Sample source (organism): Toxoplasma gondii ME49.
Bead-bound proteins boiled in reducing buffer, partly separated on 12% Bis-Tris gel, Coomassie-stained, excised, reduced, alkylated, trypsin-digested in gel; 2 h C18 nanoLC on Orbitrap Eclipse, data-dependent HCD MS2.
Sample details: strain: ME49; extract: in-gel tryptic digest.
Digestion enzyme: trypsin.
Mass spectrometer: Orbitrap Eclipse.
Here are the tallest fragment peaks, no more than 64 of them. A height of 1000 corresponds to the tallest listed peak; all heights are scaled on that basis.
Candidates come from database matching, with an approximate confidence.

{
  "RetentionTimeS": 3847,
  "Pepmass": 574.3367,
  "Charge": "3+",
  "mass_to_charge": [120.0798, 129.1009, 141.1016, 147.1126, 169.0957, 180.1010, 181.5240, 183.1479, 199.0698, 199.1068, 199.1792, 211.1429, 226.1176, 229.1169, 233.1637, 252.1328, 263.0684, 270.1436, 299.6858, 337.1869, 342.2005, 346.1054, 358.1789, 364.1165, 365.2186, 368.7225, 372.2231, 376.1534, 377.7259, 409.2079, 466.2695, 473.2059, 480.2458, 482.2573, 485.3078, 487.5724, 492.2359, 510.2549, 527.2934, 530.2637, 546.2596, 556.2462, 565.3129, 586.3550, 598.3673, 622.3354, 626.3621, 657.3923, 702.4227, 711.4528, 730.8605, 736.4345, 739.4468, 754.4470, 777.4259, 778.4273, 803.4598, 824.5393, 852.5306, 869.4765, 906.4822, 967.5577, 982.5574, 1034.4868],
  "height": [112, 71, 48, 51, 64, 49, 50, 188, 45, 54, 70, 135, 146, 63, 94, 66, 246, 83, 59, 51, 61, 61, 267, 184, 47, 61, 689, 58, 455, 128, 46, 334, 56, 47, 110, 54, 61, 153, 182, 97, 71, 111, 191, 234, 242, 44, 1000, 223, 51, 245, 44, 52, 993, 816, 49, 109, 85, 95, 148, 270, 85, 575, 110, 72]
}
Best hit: LRGEAVILDPATLPQK (confidence 99%)
PTMs: none; Molecular formula: C77H133N21O23; Theoretical neutral mass: 1719.9883 Da; Precursor mass error: -0.0 ppm; Intensity explained: 69%; Bond coverage: 10 of 15; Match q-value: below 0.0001; Protein: Cytochrome c oxidase subunit, putative (TGME49_209260, A0A125YN86); Residues: 124-139; Order not shown by the fragments: L1-A5, P14-Q15
Identified fragments: b6+ at 626.3621 | b7+ at 739.4468 | y7+ at 754.4470 | y3+ at 372.2231 | b9+ at 967.5577 | y7++ at 377.7259 | y8+ at 869.4765 | a7+ at 711.4528 | a6+ at 598.3673 | y5+ at 586.3550 | y6+ at 657.3923 | int LP-CO at 183.1479 | b5+ at 527.2934 | b8+ at 852.5306 | int PQ at 226.1176 | int LP at 211.1429 | y4+ at 485.3078 | y9+ at 982.5574 | a8+ at 824.5393 | int PAT at 270.1436 | y1-H2O+ at 129.1009 | int PAT-H2O at 252.1328 | int PA at 169.0957 | int LD at 229.1169 | int ILD at 342.2005 | y7-H2O++ at 368.7225 | y7-H2O+ at 736.4345 | y1+ at 147.1126 | int PA-CO at 141.1016